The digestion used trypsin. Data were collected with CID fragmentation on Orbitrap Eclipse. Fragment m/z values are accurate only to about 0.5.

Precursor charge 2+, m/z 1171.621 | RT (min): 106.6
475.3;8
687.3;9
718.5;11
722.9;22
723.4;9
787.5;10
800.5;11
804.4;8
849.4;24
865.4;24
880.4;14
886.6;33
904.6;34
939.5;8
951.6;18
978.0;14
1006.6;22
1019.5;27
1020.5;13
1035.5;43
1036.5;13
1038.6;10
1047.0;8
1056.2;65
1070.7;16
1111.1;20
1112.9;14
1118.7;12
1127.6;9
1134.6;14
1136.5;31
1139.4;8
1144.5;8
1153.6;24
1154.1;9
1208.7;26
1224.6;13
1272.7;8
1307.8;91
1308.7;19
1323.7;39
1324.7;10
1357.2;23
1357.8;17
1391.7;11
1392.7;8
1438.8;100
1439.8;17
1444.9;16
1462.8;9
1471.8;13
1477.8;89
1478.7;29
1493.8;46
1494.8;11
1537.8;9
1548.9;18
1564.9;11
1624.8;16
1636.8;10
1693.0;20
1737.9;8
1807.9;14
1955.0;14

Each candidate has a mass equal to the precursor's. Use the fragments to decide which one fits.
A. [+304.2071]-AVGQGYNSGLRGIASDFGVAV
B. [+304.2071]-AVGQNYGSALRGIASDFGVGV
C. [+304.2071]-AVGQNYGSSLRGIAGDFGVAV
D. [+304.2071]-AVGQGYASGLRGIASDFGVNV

Final answer: D, [+304.2071]-AVGQGYASGLRGIASDFGVNV.

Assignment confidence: 0.99
Annotation: 475.3 b2; 804.4 y16-H2O++; 880.4 b6; 904.6 b16++ or y9-NH3; 951.6 b7; 978.0 b17++; 1006.6 b18++; 1038.6 b8; 1047.0 b19-H2O++; 1056.2 b19++; 1134.6 y11; 1208.7 b10; 1391.7 y14; 1392.7 y14 M+1; 1462.8 y15; 1693.0 b15; 1807.9 b16; 1955.0 b17